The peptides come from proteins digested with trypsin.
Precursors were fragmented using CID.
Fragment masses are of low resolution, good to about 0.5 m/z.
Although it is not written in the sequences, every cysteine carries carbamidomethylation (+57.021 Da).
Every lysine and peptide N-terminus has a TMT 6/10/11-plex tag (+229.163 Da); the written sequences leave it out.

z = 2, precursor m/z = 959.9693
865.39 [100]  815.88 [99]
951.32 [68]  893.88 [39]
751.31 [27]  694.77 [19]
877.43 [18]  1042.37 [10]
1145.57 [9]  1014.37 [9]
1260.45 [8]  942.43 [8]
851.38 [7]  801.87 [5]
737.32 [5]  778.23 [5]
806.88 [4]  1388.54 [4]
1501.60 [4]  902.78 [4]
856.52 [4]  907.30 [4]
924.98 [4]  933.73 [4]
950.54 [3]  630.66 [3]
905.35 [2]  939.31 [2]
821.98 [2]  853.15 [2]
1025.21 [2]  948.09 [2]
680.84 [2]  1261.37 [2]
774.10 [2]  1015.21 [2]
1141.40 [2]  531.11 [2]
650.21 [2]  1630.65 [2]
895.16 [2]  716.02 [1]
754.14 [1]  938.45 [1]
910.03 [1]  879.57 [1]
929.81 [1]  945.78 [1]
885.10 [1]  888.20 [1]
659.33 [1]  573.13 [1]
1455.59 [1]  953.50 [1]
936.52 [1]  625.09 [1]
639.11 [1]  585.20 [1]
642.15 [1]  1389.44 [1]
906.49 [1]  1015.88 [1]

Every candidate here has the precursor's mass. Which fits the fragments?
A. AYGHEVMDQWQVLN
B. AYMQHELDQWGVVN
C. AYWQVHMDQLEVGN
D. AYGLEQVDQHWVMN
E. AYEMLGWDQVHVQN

The answer is AYWQVHMDQLEVGN, option C. Match counts for b and y ions: 7 for A, 2 for B, 23 for C, 3 for D and 3 for E.

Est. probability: 0.99
Assigned peaks: 630.66 b8++ | 694.77 b9++ | 751.31 b10++ | 778.23 b4+ | 815.88 b11++ | 865.39 b12++ | 877.43 b5+ | 893.88 b13++ | 905.35 y8+ | 906.49 y8+ isotope | 951.32 p-H2O++ | 1014.37 b6+ | 1015.21 b6+ isotope | 1042.37 y9+ | 1145.57 b7+ | 1260.45 b8+ | 1261.37 b8+ isotope | 1388.54 b9+ | 1389.44 b9+ isotope | 1501.60 b10+ | 1630.65 b11+